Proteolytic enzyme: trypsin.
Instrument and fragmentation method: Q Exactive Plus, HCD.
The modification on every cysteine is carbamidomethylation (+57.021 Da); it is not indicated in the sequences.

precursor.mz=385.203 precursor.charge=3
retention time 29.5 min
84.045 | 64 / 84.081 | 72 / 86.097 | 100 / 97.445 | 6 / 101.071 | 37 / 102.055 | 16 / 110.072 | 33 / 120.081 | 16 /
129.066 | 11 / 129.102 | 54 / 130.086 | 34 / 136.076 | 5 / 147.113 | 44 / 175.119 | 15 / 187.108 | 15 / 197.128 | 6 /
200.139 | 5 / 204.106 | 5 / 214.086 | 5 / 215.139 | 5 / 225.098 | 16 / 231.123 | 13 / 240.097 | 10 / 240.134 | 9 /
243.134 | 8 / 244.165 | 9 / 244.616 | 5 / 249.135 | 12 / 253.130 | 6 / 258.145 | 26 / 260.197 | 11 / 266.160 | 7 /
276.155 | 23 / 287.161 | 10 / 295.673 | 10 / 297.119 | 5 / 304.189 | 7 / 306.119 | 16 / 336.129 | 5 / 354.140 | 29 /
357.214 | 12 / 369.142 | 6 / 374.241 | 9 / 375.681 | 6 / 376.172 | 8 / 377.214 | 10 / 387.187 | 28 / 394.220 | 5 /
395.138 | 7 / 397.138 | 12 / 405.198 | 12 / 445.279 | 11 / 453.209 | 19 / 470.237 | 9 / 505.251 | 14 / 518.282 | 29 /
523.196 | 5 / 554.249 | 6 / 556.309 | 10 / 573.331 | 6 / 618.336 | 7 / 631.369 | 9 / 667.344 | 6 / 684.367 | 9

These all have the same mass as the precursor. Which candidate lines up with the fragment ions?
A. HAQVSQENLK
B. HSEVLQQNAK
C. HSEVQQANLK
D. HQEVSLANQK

Answer: C

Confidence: 0.99
What each peak is: 84.05: immonium E-H2O | 84.08: immonium K-NH3 | 86.10: immonium L/I | 101.07: immonium Q | 102.06: immonium E | 110.07: immonium H | 129.10: y1-H2O | 130.09: y1-NH3 | 147.11: y1 | 225.10: b2 | 260.20: y2 | 336.13: b3-H2O | 354.14: b3 | 357.21: y3-NH3 | 374.24: y3 | 445.28: y4 | 453.21: b4 | 556.31: y5-NH3 | 573.33: y5 | 684.37: y6-NH3
Probable second peptide in the scan: KHQQLLEEK, charge 3, m/z 384.88; its peaks: 266.16: b2 | 276.16: y2 | 394.22: b3 | 405.20: y3 | 518.28: y4 | 631.37: y5